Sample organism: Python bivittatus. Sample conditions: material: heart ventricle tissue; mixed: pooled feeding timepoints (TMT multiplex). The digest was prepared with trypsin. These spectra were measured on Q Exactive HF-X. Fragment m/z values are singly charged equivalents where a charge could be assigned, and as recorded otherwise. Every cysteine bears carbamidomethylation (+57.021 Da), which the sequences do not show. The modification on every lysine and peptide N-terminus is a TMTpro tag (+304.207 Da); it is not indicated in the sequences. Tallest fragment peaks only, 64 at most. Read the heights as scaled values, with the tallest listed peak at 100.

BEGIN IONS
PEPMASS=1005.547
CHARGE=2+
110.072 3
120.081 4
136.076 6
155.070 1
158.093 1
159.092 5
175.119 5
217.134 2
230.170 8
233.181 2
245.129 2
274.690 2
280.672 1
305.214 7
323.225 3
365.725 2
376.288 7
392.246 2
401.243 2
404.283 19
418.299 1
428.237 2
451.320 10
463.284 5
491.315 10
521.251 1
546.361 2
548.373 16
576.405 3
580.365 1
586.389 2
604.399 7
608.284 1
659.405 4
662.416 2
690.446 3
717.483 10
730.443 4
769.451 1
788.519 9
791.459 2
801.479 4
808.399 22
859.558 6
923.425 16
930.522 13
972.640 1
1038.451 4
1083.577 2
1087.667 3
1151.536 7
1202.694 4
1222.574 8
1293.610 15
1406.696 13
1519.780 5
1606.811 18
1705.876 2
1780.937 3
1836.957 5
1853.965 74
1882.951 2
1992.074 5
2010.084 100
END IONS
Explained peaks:
175.119 → y(1) +R
521.251 → y(5)
608.284 → y(6) +S
808.399 → y(8) +SL
923.425 → y(9) +D
1038.451 → y(10) +D
1151.536 → y(11) +L
1222.574 → y(12) +A
1293.610 → y(13) +A
1406.696 → y(14) +L
1519.780 → y(15) +I
1606.811 → y(16) +S
404.283 → b(1) +V
491.315 → b(2) +S
604.399 → b(3) +I
717.483 → b(4) +L
788.519 → b(5) +A
859.558 → b(6) +A
972.640 → b(7) +L
1087.667 → b(8) +D
1202.694 → b(9) +D
158.093 → y(1)-17
586.389 → b(3)-18
376.288 → a(1)
576.405 → a(3)
2010.084 → precursor
305.214 → tag ion
Call: VSILAALDDSLSGMSAR [very strong, 99%]
Calculated monoisotopic mass: 2009.0788 Da; Explained intensity: 59%; Bond coverage: 12 of 16; From protein: Nuclear pore complex protein (NUP107, A0A9F2KUB7)